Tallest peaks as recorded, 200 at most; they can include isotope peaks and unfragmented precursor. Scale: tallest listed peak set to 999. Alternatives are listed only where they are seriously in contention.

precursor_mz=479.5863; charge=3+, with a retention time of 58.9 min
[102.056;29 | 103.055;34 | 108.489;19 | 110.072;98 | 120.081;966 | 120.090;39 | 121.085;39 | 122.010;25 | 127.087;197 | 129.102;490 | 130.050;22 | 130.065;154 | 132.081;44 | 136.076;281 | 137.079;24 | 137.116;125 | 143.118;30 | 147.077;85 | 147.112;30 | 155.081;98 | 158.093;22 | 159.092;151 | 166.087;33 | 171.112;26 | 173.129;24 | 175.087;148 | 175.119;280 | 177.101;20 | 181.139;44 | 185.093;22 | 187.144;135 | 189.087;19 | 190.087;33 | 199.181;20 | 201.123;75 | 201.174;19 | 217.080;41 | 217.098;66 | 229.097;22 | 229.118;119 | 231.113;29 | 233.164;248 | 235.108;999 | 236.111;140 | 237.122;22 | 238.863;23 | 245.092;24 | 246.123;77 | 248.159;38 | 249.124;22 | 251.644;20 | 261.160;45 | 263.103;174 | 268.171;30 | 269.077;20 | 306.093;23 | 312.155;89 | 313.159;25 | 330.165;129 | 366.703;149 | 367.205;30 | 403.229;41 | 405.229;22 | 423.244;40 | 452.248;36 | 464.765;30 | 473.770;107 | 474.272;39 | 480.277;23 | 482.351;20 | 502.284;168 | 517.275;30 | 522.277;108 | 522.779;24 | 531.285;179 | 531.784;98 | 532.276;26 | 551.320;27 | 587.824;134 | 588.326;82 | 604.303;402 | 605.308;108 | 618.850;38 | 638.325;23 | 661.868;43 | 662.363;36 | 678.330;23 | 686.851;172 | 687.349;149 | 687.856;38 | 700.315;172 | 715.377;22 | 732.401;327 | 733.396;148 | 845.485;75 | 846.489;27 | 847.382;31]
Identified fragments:
y1	175.119
y3	403.229
y4	517.275
y5	604.303
y6	732.401
y6²⁺	366.703
y7	845.485
y7²⁺	423.244
y8²⁺	473.770
y9²⁺	531.285
y10²⁺	587.824
b2	263.103
y1-NH3	158.093
y6-NH3	715.377
y8-H2O²⁺	464.765
y9-H2O²⁺	522.277
b2-H2O	245.092
a2	235.108
DT-CO internal	189.087
LD-CO internal	201.123
DT internal	217.080
LD internal	229.118
FL-CO internal	233.164
FL internal	261.160
LDT-H2O internal	312.155
LDT internal	330.165
immonium F	120.081
immonium F 13C	121.085
a2 13C	236.111
LDT-H2O internal 13C	313.159
y6²⁺ 13C	367.205
y8²⁺ 13C	474.272
y9-H2O²⁺ 13C	522.779
y9²⁺ 13C	531.784
y10²⁺ 13C	588.326
y5 13C	605.308
y7 13C	846.489
Candidates:
1. DFLDTIKSNLDR | confident
Molecular formula: C62H101N17O22
Calculated mass: 1435.7307 Da
Precursor mass error: +4.4 ppm
Intensity explained: 57%
Cleavages seen: 9 of 11
Measured neutral mass: 1435.737 Da

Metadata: Species of origin: Homo sapiens. Sample conditions: strain: MCF-7; material: cell lysate; method: SILAC, Q Exactive; silac pair: MCF-7 vs MCF-7 control. These are HCD spectra.